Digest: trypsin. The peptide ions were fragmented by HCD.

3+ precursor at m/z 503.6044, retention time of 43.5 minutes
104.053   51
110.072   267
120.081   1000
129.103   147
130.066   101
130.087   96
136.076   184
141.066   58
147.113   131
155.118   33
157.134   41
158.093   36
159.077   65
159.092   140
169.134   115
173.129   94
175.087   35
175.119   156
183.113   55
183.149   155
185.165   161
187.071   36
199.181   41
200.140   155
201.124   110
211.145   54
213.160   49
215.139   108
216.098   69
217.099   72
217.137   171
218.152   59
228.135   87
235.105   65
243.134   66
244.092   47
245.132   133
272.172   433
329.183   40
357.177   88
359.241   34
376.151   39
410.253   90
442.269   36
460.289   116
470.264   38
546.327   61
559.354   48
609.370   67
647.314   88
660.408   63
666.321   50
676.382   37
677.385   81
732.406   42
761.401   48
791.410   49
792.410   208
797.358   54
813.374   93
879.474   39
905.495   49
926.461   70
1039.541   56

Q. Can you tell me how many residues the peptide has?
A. 13 residues long.

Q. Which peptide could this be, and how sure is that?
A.
1. LENILLDEEGHVK 0.99

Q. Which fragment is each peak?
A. immonium H 110.072 | y1-H2O 129.103 | y1-NH3 130.087 | y1 147.113 | a2 215.139 | b2 243.134 | a3 329.183 | b3 357.177 | a4 442.269 | b4 470.264 | y7 813.374 | y8 926.461 | y9 1039.541

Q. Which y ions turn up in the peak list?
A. y1, y7, y8 and y9.

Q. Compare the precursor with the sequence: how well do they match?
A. The error is +2.1 ppm relative to the theoretical m/z of 503.6034.

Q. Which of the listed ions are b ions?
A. b2, b3 and b4.